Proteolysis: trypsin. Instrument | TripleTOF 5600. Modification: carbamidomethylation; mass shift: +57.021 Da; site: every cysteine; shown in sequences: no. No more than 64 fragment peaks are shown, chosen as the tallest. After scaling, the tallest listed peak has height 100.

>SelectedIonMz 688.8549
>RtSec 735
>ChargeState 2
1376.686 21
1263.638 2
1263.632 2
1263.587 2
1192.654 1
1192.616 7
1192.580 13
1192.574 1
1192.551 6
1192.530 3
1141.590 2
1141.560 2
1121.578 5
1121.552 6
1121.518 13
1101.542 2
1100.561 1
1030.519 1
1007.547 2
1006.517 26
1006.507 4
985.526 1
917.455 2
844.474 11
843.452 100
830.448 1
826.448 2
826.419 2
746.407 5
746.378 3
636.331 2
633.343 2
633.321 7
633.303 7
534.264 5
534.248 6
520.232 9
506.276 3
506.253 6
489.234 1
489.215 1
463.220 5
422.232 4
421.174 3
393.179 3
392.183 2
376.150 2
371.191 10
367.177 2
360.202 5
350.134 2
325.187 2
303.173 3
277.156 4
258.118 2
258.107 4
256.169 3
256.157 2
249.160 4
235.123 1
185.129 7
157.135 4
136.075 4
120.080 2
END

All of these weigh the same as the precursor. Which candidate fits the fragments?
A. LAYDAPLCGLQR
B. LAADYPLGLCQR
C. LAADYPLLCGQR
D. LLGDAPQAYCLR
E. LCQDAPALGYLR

Answer: C, LAADYPLLCGQR. b and y ions matched: 10 for A, 13 for B, 15 for C, 1 for D and 1 for E.

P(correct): 99%
Fragment annotation: y7 = 843.452, y8 = 1006.517, y10 = 1192.580, b4 = 371.191, y4 = 520.232, b2 = 185.129, y5 = 633.321, b5 = 534.248, y9 = 1121.552, y6 = 746.407, y3 = 360.202, y7^2+ = 422.232, imm Y = 136.075, a2 = 157.135, AADY internal = 421.174, b3 = 256.169, y2 = 303.173, ADY internal = 350.134, y7-NH3 = 826.419, DYP internal = 376.150, y11 = 1263.632, DYPL internal = 489.234